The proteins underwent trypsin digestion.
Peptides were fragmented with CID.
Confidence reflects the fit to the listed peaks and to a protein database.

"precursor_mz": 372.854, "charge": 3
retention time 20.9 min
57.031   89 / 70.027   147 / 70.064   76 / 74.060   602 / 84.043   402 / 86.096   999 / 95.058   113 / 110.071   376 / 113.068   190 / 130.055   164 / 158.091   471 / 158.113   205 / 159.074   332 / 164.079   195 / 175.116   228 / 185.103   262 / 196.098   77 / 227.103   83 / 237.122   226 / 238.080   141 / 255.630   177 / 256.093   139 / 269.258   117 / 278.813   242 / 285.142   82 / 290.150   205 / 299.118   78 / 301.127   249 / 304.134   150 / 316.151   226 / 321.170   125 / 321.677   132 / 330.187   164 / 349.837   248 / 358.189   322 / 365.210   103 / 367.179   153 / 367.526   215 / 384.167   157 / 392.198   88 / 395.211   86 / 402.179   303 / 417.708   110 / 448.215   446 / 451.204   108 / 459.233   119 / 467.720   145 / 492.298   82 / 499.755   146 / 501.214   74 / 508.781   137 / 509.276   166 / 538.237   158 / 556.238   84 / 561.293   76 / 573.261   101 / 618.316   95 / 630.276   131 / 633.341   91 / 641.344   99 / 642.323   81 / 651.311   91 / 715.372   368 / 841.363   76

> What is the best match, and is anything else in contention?
* TYHPGIGTDR [firm]

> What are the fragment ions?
{"P immonium": 70.064, "a1": 74.060, "L/I immonium": 86.096, "H immonium": 110.071, "y1-NH3": 158.091, "GT internal": 159.074, "y1": 175.116, "y3^2": 196.098, "a2": 237.122, "y2": 290.150, "YH internal": 301.127, "y7^2": 358.189, "parent-NH3^3": 367.179, "b3-H2O": 384.167, "b3": 402.179, "y8-H2O^2": 417.708, "y4": 448.215, "b5-H2O": 538.237, "b5": 556.238, "y5": 561.293, "y6": 618.316, "b6-H2O": 651.311, "y7": 715.372}

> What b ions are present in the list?
b3 and b5.